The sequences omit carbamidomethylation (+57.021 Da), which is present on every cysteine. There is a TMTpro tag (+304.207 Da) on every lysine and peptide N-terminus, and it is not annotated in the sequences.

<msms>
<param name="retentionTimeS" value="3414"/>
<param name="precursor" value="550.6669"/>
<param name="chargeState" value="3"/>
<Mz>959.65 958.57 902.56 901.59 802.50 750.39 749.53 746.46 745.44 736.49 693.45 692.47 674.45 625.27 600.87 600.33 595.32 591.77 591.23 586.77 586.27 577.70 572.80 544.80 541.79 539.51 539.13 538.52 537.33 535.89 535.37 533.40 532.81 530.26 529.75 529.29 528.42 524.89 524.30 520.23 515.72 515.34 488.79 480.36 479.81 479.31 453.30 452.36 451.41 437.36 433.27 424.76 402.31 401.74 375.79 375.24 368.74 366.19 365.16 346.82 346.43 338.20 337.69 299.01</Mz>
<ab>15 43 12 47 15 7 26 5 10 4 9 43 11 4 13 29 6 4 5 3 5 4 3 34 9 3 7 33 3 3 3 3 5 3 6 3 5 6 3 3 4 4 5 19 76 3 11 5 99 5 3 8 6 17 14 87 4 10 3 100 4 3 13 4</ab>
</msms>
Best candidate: ALGQAGVGPGSK
Reliability: secure, 99%
Alternative assignments: -
Modifications: only the fixed ones
Chemical formula: C60[13C]14H126N16[15N]4O21
Bonds covered: 8 of 11
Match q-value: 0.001
Protein match: Methyltransferase (KY5_6657, A0A291QJQ8)
Protein positions: 33-44
Order not shown by the fragments: A1-Q4
Fragment matches: y2 538.52 | y3 595.32 | y4 692.47 | y4 2+ 346.82 | y5 749.53 | y5 2+ 375.24 | y6 2+ 424.76 | y7 2+ 453.30 | y8 2+ 488.79 | b4 674.45 | b5 745.44 | b6 802.50 | b6 2+ 401.74 | b7 901.59 | b8 958.57 | b8 2+ 479.81 | b11 2+ 600.33 | y1 or b7 2+ 451.41 | precursor-H2O 3+ 544.80 | y4 M+1 693.45 | b5 M+1 746.46 | y5 M+1 750.39 | b7 M+1 902.56 | b8 M+1 959.65

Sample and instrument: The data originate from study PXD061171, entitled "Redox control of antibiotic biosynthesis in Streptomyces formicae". The material is from Streptomyces formicae. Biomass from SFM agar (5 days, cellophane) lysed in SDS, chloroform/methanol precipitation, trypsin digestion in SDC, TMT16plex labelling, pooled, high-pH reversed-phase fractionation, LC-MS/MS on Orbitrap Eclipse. Proteolysis was carried out with trypsin. Precursors were fragmented using CID; instrument: Orbitrap Eclipse. Fragments were measured at unit resolution, so match them within 0.5 m/z.